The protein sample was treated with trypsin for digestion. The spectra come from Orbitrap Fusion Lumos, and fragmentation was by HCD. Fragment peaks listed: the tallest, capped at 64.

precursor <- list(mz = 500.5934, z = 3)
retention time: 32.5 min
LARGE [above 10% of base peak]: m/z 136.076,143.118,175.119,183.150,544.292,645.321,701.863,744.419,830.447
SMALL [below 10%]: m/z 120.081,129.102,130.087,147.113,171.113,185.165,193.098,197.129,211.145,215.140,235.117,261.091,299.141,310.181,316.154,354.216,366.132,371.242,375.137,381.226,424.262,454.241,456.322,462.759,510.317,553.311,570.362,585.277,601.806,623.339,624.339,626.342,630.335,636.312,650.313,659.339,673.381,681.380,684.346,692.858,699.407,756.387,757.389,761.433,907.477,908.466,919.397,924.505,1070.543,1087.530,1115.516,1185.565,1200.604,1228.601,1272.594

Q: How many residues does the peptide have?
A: It has 12 residues.

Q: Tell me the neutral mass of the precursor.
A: 1498.758 Da = 3 × (m/z − 1.00728).

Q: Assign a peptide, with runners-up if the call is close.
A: {"PLSDYYAYRPVR": 0.99}

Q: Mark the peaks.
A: Y immonium 136.08 | y1 175.12 | a2 183.15 | int PV 197.13 | b2 211.15 | int LSD 316.15 | y3-NH3 354.22 | int SDY 366.13 | y3 371.24 | y6++ 381.23 | y7-NH3++ 454.24 | y7++ 462.76 | y4-NH3 510.32 | y8++ 544.29 | y9++ 601.81 | y10-H2O++ 636.31 | y10++ 645.32 | y5-NH3 673.38 | y11-H2O++ 692.86 | y11++ 701.86 | y6-NH3 744.42 | y7-NH3 907.48 | y7 924.51 | y8-NH3 1070.54 | y9-NH3 1185.57

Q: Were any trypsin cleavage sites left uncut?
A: None.

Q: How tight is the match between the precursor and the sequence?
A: Taking 500.5929 as the calculated m/z, the error equals +1.0 ppm.

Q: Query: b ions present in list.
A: b2.

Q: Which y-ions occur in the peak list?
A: y1, y3, y6, y7, y8, y9, y10 and y11.